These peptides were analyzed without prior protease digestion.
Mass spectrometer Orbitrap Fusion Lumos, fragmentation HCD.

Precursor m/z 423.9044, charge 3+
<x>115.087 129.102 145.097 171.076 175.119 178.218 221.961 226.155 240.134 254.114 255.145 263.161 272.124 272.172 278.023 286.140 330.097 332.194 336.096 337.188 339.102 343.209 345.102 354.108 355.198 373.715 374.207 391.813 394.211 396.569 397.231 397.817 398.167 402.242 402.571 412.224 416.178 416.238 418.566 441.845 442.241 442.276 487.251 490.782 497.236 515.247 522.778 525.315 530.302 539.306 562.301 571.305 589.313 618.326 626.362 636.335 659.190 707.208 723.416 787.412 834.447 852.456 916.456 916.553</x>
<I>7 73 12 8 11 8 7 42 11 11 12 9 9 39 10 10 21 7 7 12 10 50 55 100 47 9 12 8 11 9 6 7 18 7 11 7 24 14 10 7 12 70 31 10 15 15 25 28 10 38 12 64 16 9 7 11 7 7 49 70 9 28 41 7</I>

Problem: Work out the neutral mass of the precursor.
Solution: It is 1268.691 Da, since (m/z − 1.00728) × 3 gives that value.

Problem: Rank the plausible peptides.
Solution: {"KPKEPTM(+15.99)VAPR": 0.99}

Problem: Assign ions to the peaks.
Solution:
- y1, 175.119
- b2, 226.155
- y2-NH3, 255.145
- y2, 272.172
- b6-H2O^2+, 332.194
- internal PKE-H2O, 337.188
- y3, 343.209
- internal PKE, 355.198
- y7^2+, 394.211
- precursor-CH4SO^3+, 402.571
- y4, 442.276
- y9-CH4SO^2+, 490.782
- y9^2+, 522.778
- y5-CH4SO, 525.315
- y10-CH4SO^2+, 539.306
- y10-H2O^2+, 562.301
- y10^2+, 571.305
- y5, 589.313
- y6-CH4SO, 626.362
- y7-CH4SO, 723.416
- y7, 787.412
- y8-CH4SO, 852.456
- y8, 916.456

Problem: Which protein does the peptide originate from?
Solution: Inverted formin-2 (INF2, Q27J81), residues 612 to 622.